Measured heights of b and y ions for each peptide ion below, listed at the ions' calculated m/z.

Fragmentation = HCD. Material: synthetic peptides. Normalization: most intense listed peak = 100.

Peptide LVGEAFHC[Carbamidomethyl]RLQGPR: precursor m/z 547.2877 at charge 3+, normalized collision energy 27
pic 213.160 / 9 [b2+]
pic 443.737 / 1 [y7++]
pic 512.267 / 2 [y8++]
pic 585.801 / 4 [y9++]
pic 621.320 / 9 [y10++]
pic 685.841 / 3 [y11++]
pic 714.352 / 100 [y12++]
pic 763.886 / 14 [y13++]

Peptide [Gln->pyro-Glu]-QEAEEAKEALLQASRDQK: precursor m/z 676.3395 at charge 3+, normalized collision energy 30
pic 147.113 / 22 [y1+]
pic 241.082 / 19 [b2+]
pic 275.171 / 79 [y2+]
pic 312.119 / 49 [b3+]
pic 317.169 / 3 [y5++]
pic 352.688 / 11 [y6++]
pic 390.198 / 5 [y3+]
pic 416.717 / 26 [y7++]
pic 441.162 / 30 [b4+]
pic 449.693 / 7 [b8++]
pic 473.259 / 35 [y8++]
pic 485.212 / 10 [b9++]
pic 529.801 / 7 [y9++]
pic 541.754 / 4 [b10++]
pic 546.299 / 6 [y4+]
pic 565.320 / 8 [y10++]
pic 570.204 / 24 [b5+]
pic 598.296 / 4 [b11++]
pic 629.841 / 19 [y11++]
pic 633.331 / 43 [y5+]
pic 641.241 / 20 [b6+]
pic 662.325 / 1 [b12++]
pic 693.889 / 28 [y12++]
pic 697.844 / 3 [b13++]
pic 704.369 / 89 [y6+]
pic 729.407 / 49 [y13++]
pic 769.336 / 3 [b7+]
pic 793.928 / 29 [y14++]
pic 819.410 / 3 [b15++]
pic 832.427 / 75 [y7+]
pic 858.450 / 13 [y15++]
pic 876.924 / 100 [b16++]
pic 893.968 / 5 [y16++]
pic 898.379 / 22 [b8+]
pic 940.953 / 9 [b17++]
pic 945.511 / 22 [y8+]
pic 969.416 / 42 [b9+]
pic 1058.595 / 4 [y9+]
pic 1082.500 / 33 [b10+]
pic 1129.632 / 2 [y10+]
pic 1195.584 / 8 [b11+]
pic 1323.643 / 1 [b12+]

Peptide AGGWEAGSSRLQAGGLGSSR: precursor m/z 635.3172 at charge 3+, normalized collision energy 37
pic 129.066 / 5 [b2+]
pic 175.119 / 6 [y1+]
pic 186.087 / 4 [b3+]
pic 372.167 / 5 [b4+]
pic 406.204 / 3 [y4+]
pic 501.209 / 4 [b5+]
pic 519.289 / 2 [y5+]
pic 551.310 / 2 [y11++]
pic 572.246 / 1 [b6+]
pic 576.310 / 4 [y6+]
pic 594.826 / 6 [y12++]
pic 633.331 / 11 [y7+]
pic 638.342 / 9 [y13++]
pic 666.853 / 66 [y14++]
pic 702.371 / 100 [y15++]
pic 704.369 / 10 [y8+]
pic 749.873 / 1 [b16++]
pic 766.892 / 76 [y16++]
pic 832.427 / 7 [y9+]
pic 859.932 / 4 [y17++]
pic 888.443 / 7 [y18++]
pic 916.954 / 4 [y19++]
pic 945.511 / 7 [y10+]

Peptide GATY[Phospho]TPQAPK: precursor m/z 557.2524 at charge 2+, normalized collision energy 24
pic 129.066 / 6 [b2+]
pic 147.113 / 1 [y1+]
pic 230.114 / 9 [b3+]
pic 244.166 / 20 [y2+]
pic 315.203 / 10 [y3+]
pic 473.143 / 4 [b4+]
pic 493.223 / 100 [y8++]
pic 528.742 / 6 [y9++]
pic 540.314 / 28 [y5+]
pic 574.191 / 4 [b5+]
pic 641.362 / 27 [y6+]
pic 671.244 / 1 [b6+]
pic 799.302 / 2 [b7+]
pic 870.339 / 7 [b8+]
pic 884.391 / 25 [y7+]
pic 985.439 / 15 [y8+]

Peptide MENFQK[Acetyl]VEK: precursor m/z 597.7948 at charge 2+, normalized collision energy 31
pic 147.113 / 15 [y1+]
pic 261.090 / 58 [b2+]
pic 276.155 / 14 [y2+]
pic 375.133 / 22 [b3+]
pic 375.224 / 16 [y3+]
pic 410.732 / 4 [y6++]
pic 467.753 / 2 [y7++]
pic 522.202 / 5 [b4+]
pic 545.329 / 39 [y4+]
pic 650.260 / 3 [b5+]
pic 673.388 / 32 [y5+]
pic 820.456 / 44 [y6+]
pic 934.499 / 100 [y7+]
pic 1063.542 / 36 [y8+]

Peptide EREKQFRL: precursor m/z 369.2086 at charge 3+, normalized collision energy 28
pic 132.102 / 4 [y1+]
pic 272.148 / 2 [b4++]
pic 286.151 / 13 [b2+]
pic 288.203 / 14 [y2+]
pic 336.177 / 11 [b5++]
pic 346.216 / 2 [y5++]
pic 415.194 / 24 [b3+]
pic 435.271 / 100 [y3+]
pic 487.762 / 8 [b7++]
pic 488.788 / 4 [y7++]
pic 543.289 / 38 [b4+]
pic 563.330 / 51 [y4+]

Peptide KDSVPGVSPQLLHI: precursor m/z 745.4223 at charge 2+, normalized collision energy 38
pic 132.102 / 11 [y1+]
pic 244.129 / 87 [b2+]
pic 269.161 / 100 [y2+]
pic 331.161 / 15 [b3+]
pic 382.245 / 29 [y3+]
pic 430.230 / 19 [b4+]
pic 495.329 / 8 [y4+]
pic 683.372 / 8 [b7+]
pic 720.440 / 29 [y6+]
pic 770.404 / 8 [b8+]
pic 807.472 / 11 [y7+]
pic 906.541 / 5 [y8+]
pic 963.562 / 6 [y9+]
pic 995.516 / 8 [b10+]
pic 1060.615 / 40 [y10+]
pic 1108.600 / 6 [b11+]
pic 1221.684 / 5 [b12+]